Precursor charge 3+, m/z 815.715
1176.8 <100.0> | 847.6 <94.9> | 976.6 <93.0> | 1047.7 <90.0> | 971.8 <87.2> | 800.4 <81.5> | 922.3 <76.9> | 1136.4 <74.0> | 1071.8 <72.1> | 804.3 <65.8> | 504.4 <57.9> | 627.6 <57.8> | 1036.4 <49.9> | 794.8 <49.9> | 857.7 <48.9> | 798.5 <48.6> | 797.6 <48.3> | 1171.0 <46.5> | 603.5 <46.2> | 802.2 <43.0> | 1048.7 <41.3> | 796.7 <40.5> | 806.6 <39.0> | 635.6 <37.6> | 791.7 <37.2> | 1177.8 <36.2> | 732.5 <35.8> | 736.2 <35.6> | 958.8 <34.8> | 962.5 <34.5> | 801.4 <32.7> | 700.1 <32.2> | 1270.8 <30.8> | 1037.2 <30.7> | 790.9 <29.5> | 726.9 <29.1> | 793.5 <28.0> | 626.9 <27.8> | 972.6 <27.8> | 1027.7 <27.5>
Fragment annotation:
mz,ion
1176.8,y10
847.6,y7
976.6,y8
1047.7,y9
971.8,b18++
800.4,b15++
922.3,b17++
1136.4,b21++
1071.8,b20++ or b10
504.4,y4
1036.4,b19++
857.7,b16++
603.5,y5
1048.7,y9 isotope
635.6,b12++
1177.8,y10 isotope
732.5,y6
700.1,b13++
790.9,b15-H2O++
Rank 1: AKPVSEESENVVEAEDEVEAER
Estimated probability: 99%
Mods: none
Monoisotopic mass: 2444.1191 Da
Intensity explained: 59%
Bond coverage: 9 of 21

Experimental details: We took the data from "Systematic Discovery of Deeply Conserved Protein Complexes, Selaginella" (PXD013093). The analysed material came from Selaginella moellendorffii. Experimental condition: run type: fraction series; material: green tissue; extract: native protein extract, size exclusion chromatography; fraction: SEC fraction 04. The protease used was trypsin. The mass spectrometer was Orbitrap Fusion Lumos. Low-resolution MS/MS; allow 0.5 m/z on fragment masses.